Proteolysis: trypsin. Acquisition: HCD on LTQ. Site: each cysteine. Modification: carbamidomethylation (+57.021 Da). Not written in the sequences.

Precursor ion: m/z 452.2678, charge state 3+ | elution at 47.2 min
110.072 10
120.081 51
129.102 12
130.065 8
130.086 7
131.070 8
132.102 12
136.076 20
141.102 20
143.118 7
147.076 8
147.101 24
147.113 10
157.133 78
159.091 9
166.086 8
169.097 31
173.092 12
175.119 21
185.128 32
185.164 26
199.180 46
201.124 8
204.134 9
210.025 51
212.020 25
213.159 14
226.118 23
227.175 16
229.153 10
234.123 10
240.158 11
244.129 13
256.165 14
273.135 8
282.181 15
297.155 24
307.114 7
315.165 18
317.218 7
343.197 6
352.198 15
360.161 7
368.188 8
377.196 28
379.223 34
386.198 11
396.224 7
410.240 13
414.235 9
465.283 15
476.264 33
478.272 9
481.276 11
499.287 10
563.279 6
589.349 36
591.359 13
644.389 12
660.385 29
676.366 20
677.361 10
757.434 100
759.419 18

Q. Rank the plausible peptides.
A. AIAATAVPALVMAR
Estimated probability: 0.99

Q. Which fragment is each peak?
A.
157.133,a2
175.119,y1
185.128,b2
226.118,int. AAT-H2O
244.129,int. AAT
256.165,b3
282.181,int. PAL
315.165,int. AATA
343.197,int. ATAV
377.196,y3
379.223,y7++
410.240,b5-H2O
476.264,y4
481.276,b6-H2O
499.287,b6
589.349,y5
660.385,y6
757.434,y7

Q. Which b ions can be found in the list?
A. b2, b3 and b6.

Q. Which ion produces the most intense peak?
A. The ion y7 accounts for m/z 757.434: the last 7 residues (PALVMAR), charge 1+.